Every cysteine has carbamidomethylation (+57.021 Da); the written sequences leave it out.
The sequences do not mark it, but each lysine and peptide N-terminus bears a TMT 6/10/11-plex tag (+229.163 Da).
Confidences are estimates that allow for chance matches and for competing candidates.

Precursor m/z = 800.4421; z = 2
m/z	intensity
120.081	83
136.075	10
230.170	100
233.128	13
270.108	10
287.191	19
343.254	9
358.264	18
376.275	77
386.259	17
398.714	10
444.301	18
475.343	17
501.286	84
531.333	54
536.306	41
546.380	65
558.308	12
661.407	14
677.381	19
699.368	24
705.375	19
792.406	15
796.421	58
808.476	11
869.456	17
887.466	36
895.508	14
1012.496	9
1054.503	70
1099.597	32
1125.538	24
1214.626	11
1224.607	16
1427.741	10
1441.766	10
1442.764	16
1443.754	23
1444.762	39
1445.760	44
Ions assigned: 376.28 (y_1); 475.34 (y_2); 546.38 (y_3); 661.41 (y_4); 808.48 (y_5); 895.51 (y_6); 1099.60 (y_8); 1214.63 (y_9); 287.19 (b_1); 386.26 (b_2); 501.29 (b_3); 558.31 (b_4); 705.38 (b_5); 792.41 (b_6); 1054.50 (b_8); 1125.54 (b_9); 1224.61 (b_10); 358.26 (a_2); 677.38 (a_5); 120.08 (immonium F); 230.17 (whole tag)
ID: GVDGFSFDAVK (near certain, 99%)
Precursor error: -0.8 ppm
Share of listed intensity explained: 62%
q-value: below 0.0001
Protein's organism: Mus musculus
Precursor neutral mass: 1598.870 Da
Residues whose order the peaks leave open: none

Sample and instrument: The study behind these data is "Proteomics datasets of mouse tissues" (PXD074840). The analysed material came from Mus musculus. Recorded for this sample: strain: C57BL/6N; sex: male and female mixed in TMT set. The proteins underwent trypsin digestion. Fragmentation was carried out by HCD, with Orbitrap Exploris 240 as the instrument.